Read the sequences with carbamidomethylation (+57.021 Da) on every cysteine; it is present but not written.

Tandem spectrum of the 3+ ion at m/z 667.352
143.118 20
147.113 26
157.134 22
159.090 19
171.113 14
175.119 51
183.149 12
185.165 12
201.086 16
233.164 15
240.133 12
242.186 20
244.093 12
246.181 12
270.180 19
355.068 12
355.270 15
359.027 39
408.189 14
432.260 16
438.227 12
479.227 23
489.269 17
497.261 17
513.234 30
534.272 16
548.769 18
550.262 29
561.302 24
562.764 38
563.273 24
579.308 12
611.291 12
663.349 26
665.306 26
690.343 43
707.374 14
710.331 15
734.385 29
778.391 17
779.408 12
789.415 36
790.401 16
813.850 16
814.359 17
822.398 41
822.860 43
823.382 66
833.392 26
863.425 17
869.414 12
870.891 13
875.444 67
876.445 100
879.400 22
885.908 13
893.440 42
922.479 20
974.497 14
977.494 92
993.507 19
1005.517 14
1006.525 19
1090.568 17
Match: QPEKLQDALTSVEEWVK
P(correct): 0.99
Mods: none | Chemical formula: C89H142N22O30 | Monoisotopic mass: 1999.0262 Da | Intensity explained: 33% | Bonds covered: 9 of 16 | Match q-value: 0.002 | Protein: Alanine--tRNA ligase (alaS, A0ABN3ZBS1) | Residues: 859-875
Matched peaks:
143.118 20 ?
147.113 26 y1
157.134 22 ?
159.090 19 imm. W
171.113 14 ?
175.119 51 ?
183.149 12 ?
185.165 12 ?
201.086 16 ?
233.164 15 ?
240.133 12 ?
242.186 20 ?
244.093 12 ?
246.181 12 y2
270.180 19 ?
355.068 12 ?
355.270 15 ?
359.027 39 ?
408.189 14 ?
432.260 16 y3
438.227 12 ?
479.227 23 ?
489.269 17 ?
497.261 17 ?
513.234 30 ?
534.272 16 ?
548.769 18 ?
550.262 29 ?
561.302 24 y4
562.764 38 ?
563.273 24 ?
579.308 12 b5-NH3
611.291 12 ?
663.349 26 ?
665.306 26 ?
690.343 43 y5
707.374 14 b6-NH3
710.331 15 ?
734.385 29 ?
778.391 17 ?
779.408 12 ?
789.415 36 y6
790.401 16 ?
813.850 16 ?
814.359 17 ?
822.398 41 b7-NH3
822.860 43 ?
823.382 66 ?
833.392 26 ?
863.425 17 ?
869.414 12 b15-NH3++
870.891 13 ?
875.444 67 ?
876.445 100 y7
879.400 22 ?
885.908 13 ?
893.440 42 b8-NH3
922.479 20 ?
974.497 14 ?
977.494 92 y8
993.507 19 ?
1005.517 14 ?
1006.525 19 b9-NH3
1090.568 17 y9

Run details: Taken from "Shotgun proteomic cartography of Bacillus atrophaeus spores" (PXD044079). Organism: Bacillus atrophaeus ATCC 9372. The sample: strain: ATCC 9372; material: spores; extract: SDS-PAGE single band, trypsin digest. The protease used was trypsin. The data come from Q Exactive HF.